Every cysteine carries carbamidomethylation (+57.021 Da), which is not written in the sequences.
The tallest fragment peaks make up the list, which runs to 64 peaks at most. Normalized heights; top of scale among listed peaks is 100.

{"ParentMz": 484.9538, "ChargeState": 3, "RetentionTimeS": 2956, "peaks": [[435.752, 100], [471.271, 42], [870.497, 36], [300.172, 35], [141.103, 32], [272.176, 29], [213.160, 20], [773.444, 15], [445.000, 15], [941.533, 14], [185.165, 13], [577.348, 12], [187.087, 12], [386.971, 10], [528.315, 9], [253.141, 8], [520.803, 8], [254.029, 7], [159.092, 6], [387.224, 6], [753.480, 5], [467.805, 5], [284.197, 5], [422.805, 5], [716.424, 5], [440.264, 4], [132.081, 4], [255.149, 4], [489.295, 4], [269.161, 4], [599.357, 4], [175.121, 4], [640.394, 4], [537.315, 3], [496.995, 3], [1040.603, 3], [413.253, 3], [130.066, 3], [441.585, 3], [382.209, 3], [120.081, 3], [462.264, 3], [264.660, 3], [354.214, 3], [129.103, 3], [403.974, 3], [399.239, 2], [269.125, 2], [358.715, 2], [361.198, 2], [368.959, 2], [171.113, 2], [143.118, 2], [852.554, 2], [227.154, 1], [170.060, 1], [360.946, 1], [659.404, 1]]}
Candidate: LWLVAPGGGIKWR, secure, 99%
Formula: C71H109N19O14
Calculated mass: 1451.8401 Da
Error: -0.4 ppm
Intensity explained: 69%
Bonds covered: 10 of 12
Taxon: Homo sapiens
Observed mass: 1451.840 Da
Order not fixed by the main ion series: L1-W2, G9-I10
Peaks accounted for: 175.12 y(1), 361.20 y(2), 489.30 y(3), 659.40 y(5), 716.42 y(6), 358.72 y(6)(2+), 773.44 y(7), 387.22 y(7)(2+), 870.50 y(8), 435.75 y(8)(2+), 941.53 y(9), 471.27 y(9)(2+), 1040.60 y(10), 520.80 y(10)(2+), 577.35 y(11)(2+), 300.17 b(2), 413.25 b(3), 272.18 a(2), 143.12 int(VA-CO), 171.11 int(VA), 185.17 int(LV-CO), 213.16 int(LV), 269.13 int(PGGG), 284.20 int(LVA), 382.21 int(PGGGI), 399.24 int(WLV), 159.09 W immonium

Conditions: Organism of origin: Homo sapiens. Digestion of the proteins employed trypsin. These are HCD spectra.